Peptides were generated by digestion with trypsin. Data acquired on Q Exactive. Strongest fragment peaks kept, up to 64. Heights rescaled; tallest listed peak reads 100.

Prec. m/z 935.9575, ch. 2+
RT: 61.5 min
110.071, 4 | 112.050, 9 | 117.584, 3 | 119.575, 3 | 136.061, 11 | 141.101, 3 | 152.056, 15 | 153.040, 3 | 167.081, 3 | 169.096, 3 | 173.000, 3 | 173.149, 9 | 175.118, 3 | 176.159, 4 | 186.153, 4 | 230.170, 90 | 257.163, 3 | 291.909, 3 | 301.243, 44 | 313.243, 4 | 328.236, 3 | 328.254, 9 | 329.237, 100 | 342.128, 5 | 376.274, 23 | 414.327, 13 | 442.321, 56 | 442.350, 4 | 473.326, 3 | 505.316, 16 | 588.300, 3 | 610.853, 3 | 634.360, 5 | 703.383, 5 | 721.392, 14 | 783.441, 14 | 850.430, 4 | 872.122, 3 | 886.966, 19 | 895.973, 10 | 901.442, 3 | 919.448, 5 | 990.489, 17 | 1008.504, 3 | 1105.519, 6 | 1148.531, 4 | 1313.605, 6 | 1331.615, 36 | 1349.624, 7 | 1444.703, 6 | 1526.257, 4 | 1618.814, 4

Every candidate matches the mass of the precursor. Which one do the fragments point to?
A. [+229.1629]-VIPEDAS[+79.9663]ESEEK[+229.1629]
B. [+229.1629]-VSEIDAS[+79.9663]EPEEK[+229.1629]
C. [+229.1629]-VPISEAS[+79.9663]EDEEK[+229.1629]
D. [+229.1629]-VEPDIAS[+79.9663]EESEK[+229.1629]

It's A: [+229.1629]-VIPEDAS[+79.9663]ESEEK[+229.1629]. Ion matches (b and y): 8 for A, 4 for B, 4 for C and 6 for D.

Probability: 99%
Peak assignments:
whole tag: 230.170
a1: 301.243
b1: 329.237
PED internal: 342.128
y1: 376.274
a2: 414.327
b2: 442.321
y2: 505.316
y3: 634.360
y4-H2O: 703.383
y4: 721.392
b5: 783.441
y5: 850.430
p-H3PO4^2+: 886.966
y6-H3PO4: 919.448
y7-H3PO4: 990.489
y8-H3PO4: 1105.519
y10-H3PO4: 1331.615
y11-H3PO4: 1444.703